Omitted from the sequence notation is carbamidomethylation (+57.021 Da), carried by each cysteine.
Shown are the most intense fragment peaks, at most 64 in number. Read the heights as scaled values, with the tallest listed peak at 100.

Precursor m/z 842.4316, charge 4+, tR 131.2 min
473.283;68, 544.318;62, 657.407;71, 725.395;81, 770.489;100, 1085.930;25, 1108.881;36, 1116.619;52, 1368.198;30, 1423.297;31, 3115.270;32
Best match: RPLATADPAHVKATDFEDTDVCSVLLAAVQR 60%
Interpreted peaks:
- 473.28: y4
- 544.32: y5
- 657.41: y6
- 770.49: y7
- 1116.62: y10
- 725.40: b7

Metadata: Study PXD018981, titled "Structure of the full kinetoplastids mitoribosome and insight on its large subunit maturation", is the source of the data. Species in the dataset: Leishmania tarentolae and Trypanosoma cruzi cruzi. Digestion protease: trypsin. Note that the instrument was Q Exactive.